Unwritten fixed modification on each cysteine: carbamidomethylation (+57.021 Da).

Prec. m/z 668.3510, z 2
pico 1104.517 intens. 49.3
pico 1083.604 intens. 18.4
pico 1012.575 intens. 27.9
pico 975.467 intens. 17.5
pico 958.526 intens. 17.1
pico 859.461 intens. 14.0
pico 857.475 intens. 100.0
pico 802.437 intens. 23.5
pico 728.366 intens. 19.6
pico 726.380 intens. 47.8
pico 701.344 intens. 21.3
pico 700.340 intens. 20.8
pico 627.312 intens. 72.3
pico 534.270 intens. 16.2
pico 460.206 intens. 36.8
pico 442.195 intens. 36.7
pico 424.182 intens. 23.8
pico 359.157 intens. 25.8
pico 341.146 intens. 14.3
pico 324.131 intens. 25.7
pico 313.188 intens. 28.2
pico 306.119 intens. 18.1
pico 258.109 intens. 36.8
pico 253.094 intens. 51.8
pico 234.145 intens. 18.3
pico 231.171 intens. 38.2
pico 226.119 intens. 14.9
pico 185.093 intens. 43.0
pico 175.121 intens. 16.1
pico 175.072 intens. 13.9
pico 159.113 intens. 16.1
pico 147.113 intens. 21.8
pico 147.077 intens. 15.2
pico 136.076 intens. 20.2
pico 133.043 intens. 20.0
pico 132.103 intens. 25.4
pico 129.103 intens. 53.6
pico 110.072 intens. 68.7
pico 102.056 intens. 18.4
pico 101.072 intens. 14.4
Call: HDAPLPQTEISK, probability 0.80
Fragment ions:
- Imm-Q, 101.072
- Imm-E, 102.056
- Imm-H, 110.072
- y1-H2O, 129.103
- y1, 147.113
- y2, 234.145
- b2, 253.094
- b3-H2O, 306.119
- b3, 324.131
- QTE-H2O internal, 341.146
- QTE internal, 359.157
- b5, 534.270
- y7, 802.437
- y9, 1012.575
- y10, 1083.604

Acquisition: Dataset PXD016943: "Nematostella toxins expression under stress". Sample source (organism): Nematostella vectensis. Recorded for this sample: material: whole polyps (3 females pooled); strain: North Carolina population; treatment: control (20 °C, normal conditions). Proteolytic enzyme: trypsin. Tandem mass spectra were obtained on Q Exactive by means of HCD fragmentation.